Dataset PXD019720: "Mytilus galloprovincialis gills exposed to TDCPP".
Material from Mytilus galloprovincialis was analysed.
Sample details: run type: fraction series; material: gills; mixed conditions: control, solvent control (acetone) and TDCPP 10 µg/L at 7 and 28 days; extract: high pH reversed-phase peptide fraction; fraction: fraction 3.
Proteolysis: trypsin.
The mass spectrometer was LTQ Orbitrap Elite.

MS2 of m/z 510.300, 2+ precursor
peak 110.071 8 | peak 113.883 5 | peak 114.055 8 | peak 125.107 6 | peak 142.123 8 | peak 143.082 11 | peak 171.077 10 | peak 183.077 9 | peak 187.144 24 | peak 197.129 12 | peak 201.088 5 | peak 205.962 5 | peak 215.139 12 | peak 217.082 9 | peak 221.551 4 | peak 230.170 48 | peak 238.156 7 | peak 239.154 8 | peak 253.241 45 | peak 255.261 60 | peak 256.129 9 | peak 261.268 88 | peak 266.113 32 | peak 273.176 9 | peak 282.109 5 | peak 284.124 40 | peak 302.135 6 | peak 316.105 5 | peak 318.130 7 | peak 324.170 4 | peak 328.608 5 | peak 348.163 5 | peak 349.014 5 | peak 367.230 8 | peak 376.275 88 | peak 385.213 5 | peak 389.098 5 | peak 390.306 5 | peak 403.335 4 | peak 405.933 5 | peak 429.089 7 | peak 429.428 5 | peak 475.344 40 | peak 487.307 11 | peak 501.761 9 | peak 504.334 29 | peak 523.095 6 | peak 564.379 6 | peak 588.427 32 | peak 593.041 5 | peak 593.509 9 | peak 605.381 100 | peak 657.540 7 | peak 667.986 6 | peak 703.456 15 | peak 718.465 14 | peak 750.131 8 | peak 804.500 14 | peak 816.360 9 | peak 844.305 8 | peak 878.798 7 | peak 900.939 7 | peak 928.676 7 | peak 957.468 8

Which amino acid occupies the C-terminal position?
Residue: lysine (K).

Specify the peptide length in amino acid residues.
7 residues in total.

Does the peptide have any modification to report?
Yes. To report: acetylation on the N-terminus and a TMT 6/10/11-plex tag on K7.

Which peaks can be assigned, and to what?
y1 +K(+229.16) = 376.275, y2 +Q = 504.334, y3 +T = 605.381, y4 +I = 718.465, b1 +(+42.01)-A = 114.055, b2 +S = 201.088, b3 +T = 302.135, y2-NH3 = 487.307, b2-H2O = 183.077, b3-H2O = 284.124, intact tag = 230.170

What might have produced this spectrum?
{"(+42.01)-ASTITQK(+229.16)": "99%"}

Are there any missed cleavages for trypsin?
There are none.

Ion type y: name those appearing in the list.
y1, y2, y3 and y4.

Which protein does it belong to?
RRM domain-containing protein (MGAL_10B021786, A0A8B6DGQ5), residues 2 to 8.